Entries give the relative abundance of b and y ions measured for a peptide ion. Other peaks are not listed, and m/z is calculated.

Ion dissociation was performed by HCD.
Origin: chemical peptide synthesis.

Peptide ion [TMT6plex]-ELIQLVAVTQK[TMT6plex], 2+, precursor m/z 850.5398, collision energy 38
MZ 359.21 INT 85 "b1"
MZ 376.28 INT 44 "y1"
MZ 472.30 INT 100 "b2"
MZ 504.33 INT 29 "y2"
MZ 585.38 INT 75 "b3"
MZ 605.38 INT 68 "y3"
MZ 704.45 INT 33 "y4"
MZ 713.44 INT 85 "b4"
MZ 775.49 INT 58 "y5"
MZ 826.52 INT 63 "b5"
MZ 874.56 INT 39 "y6"
MZ 925.59 INT 44 "b6"
MZ 987.64 INT 22 "y7"
MZ 996.63 INT 34 "b7"
MZ 1095.70 INT 16 "b8"
MZ 1115.70 INT 21 "y8"
MZ 1196.75 INT 6 "b9"
MZ 1228.78 INT 9 "y9"
MZ 1324.80 INT 2 "b10"
MZ 1341.87 INT 5 "y10"

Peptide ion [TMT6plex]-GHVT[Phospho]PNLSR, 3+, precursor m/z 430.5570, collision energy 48
MZ 175.12 INT 43 "y1"
MZ 212.63 INT 14 "b2++"
MZ 262.15 INT 18 "y2"
MZ 287.19 INT 86 "b1"
MZ 375.24 INT 11 "y3"
MZ 424.25 INT 100 "b2"
MZ 489.28 INT 21 "y4"
MZ 523.32 INT 4 "b3"
MZ 586.33 INT 21 "y5"

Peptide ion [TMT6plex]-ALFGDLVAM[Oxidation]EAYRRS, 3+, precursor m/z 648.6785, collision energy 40
MZ 209.63 INT 1 "y3++"
MZ 262.15 INT 6 "y2"
MZ 301.21 INT 19 "b1"
MZ 326.68 INT 10 "y5++"
MZ 391.20 INT 3 "y6++"
MZ 414.29 INT 24 "b2"
MZ 561.36 INT 10 "b3"
MZ 606.31 INT 2 "y10++"
MZ 618.38 INT 9 "b4"
MZ 652.35 INT 4 "y5"
MZ 733.41 INT 100 "b5"
MZ 781.40 INT 2 "y6"
MZ 846.49 INT 38 "b6"
MZ 945.56 INT 8 "b7"
MZ 1016.60 INT 2 "b8"

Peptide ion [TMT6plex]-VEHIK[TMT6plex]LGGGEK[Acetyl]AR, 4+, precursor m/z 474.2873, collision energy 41
MZ 175.12 INT 14 "y1"
MZ 246.16 INT 5 "y2"
MZ 298.17 INT 40 "b3++"
MZ 329.24 INT 20 "b1"
MZ 354.72 INT 3 "b4++"
MZ 355.90 INT 14 "b5+++"
MZ 416.26 INT 11 "y3"
MZ 458.28 INT 100 "b2"
MZ 533.34 INT 7 "b5++"
MZ 545.30 INT 3 "y4"
MZ 589.89 INT 1 "b6++"
MZ 593.86 INT 44 "y9++"
MZ 595.34 INT 59 "b3"
MZ 602.33 INT 4 "y5"
MZ 650.40 INT 10 "y10++"
MZ 659.35 INT 12 "y6"
MZ 708.42 INT 1 "b4"
MZ 716.37 INT 36 "y7"
MZ 829.45 INT 14 "y8"